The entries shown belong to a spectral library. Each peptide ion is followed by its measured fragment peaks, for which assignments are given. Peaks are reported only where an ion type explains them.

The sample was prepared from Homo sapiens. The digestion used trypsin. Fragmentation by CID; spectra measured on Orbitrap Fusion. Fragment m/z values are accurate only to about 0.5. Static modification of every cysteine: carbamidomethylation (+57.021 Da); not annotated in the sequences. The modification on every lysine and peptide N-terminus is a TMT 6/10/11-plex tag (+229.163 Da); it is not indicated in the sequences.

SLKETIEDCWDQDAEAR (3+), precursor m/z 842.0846
446.25 23 y4
509.33 19 b5^2
565.97 21 b6^2
630.47 32 b7^2
687.94 100 b8^2
767.92 17 b9^2
770.32 14 b3-NH3
804.27 17 y7
918.45 74 b11^2
990.21 13 y8
1039.97 81 b13^2
1075.34 18 b14^2
1140.14 45 b15^2
Match confidence: 0.99

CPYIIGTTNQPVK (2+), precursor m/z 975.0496
362.27 16 a1
376.29 30 y1
390.31 41 b1
572.35 64 y3
573.25 8 y3 M+1
622.38 8 a3
650.32 28 b3
700.40 7 y4
735.27 16 a4
763.41 89 b4
780.89 7 y12^2
814.33 16 y5
876.54 95 b5
915.40 21 y6 or b6-H2O
966.03 32 p-H2O^2
1073.31 100 y8
1074.44 22 y8 M+1
1135.38 8 b8
1186.58 79 y9
1377.54 50 b10
1378.56 11 b10 M+1
1542.87 7 y12-NH3
1559.95 81 y12
1561.03 24 y12 M+1
1573.93 33 b12
1574.94 7 b12 M+1
Match confidence: 0.99

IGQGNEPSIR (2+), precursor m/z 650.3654
315.31 9 a1
343.35 11 b1
400.30 6 b2
455.29 11 y4-NH3
472.35 94 y4
473.41 12 y4 M+1
528.37 11 b3
585.41 7 b4
641.59 81 p-H2O^2
699.40 14 b5
772.22 10 y7
828.45 100 b6
Match confidence: 0.99